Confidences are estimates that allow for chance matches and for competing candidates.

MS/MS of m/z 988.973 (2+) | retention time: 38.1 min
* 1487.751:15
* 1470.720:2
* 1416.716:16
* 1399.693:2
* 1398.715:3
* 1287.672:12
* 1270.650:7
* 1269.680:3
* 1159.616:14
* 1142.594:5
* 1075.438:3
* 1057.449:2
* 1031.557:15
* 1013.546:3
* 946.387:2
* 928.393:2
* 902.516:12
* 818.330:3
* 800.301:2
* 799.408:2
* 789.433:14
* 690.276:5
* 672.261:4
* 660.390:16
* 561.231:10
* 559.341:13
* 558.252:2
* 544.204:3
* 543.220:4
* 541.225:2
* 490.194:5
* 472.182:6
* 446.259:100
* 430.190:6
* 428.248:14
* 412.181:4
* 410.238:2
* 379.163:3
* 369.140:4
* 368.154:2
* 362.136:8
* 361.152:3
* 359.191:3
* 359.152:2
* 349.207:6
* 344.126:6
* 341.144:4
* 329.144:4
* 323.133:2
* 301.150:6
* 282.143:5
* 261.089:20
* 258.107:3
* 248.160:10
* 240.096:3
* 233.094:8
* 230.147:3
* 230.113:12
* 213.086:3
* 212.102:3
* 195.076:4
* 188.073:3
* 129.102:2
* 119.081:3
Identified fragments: 248.160 = y2, 349.207 = y3, 446.259 = y4, 559.341 = y5, 660.390 = y6, 789.433 = y7, 902.516 = y8, 1031.557 = y9, 1159.616 = y10, 1287.672 = y11, 1416.716 = y12, 1487.751 = y13, 261.089 = b2, 362.136 = b3, 490.194 = b4, 561.231 = b5, 690.276 = b6, 818.330 = b7, 946.387 = b8, 1075.438 = b9, 129.102 = y1-H2O, 230.147 = y2-H2O, 428.248 = y4-H2O, 1013.546 = y9-H2O, 1142.594 = y10-NH3, 1270.650 = y11-NH3, 1398.715 = y12-H2O, 1399.693 = y12-NH3, 1470.720 = y13-NH3, 799.408 = y14-H2O^2, 344.126 = b3-H2O, 472.182 = b4-H2O, 543.220 = b5-H2O, 544.204 = b5-NH3, 672.261 = b6-H2O, 233.094 = a2, 212.102 = int TQ-H2O, 230.113 = int TQ, 240.096 = int EQ-H2O, 258.107 = int EQ, 301.150 = int TQA, 329.144 = int QAE, 341.144 = int ETQ-H2O, 359.152 = int ETQ, 430.190 = int ETQA
Leading candidate: METQAEQQELETLPTTK
Probability: 99%
Species: Homo sapiens | Neutral mass: 1975.931 Da | Order taken from the database: M1-E2, T16-K17

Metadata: This one is from Homo sapiens. The protease used was trypsin. Fragmentation method: HCD.